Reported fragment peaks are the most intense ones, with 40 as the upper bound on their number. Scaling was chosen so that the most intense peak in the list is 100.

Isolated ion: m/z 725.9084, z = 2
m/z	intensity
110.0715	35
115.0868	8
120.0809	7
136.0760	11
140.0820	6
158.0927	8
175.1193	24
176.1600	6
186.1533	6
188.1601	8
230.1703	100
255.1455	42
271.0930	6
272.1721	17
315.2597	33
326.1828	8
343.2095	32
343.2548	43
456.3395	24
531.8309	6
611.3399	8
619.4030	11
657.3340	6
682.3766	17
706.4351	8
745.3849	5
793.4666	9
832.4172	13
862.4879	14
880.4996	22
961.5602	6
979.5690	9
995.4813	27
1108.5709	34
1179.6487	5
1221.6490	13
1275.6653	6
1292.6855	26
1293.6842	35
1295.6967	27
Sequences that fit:
1. (tmt)-IIYSSSVEAPR, probability 0.99
Modifications: a TMT 6/10/11-plex tag on the N-terminus | Chemical formula: C62[13C]4H108N15[15N]O20 | Precursor mass error: -0.5 ppm | Share of listed intensity explained: 69% | Bonds covered: 10 of 10 | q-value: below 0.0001 | Protein's organism: Drosophila melanogaster | Order not shown by the fragments: none
Annotated peaks: 136.08 Imm-Y, 158.09 y1-NH3, 175.12 y1, 230.17 tag ion, 255.15 y2-NH3, 272.17 y2, 315.26 a1, 326.18 y3-NH3, 343.21 y3, 343.25 b1, 456.34 b2, 619.40 b3, 706.44 b4, 745.38 y7, 793.47 b5, 832.42 y8, 862.49 b6-H2O, 880.50 b6, 961.56 b7-H2O, 979.57 b7, 995.48 y9, 1108.57 y10, 1179.65 b9

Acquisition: The sample is from Drosophila melanogaster. Experimental condition: extract: iPOND streptavidin pull-down of EdU-labelled nascent chromatin; multiplexed conditions: EdU pulse and thymidine chase replicates. Peptides were produced with trypsin as the protease. MS2 fragmentation method: HCD.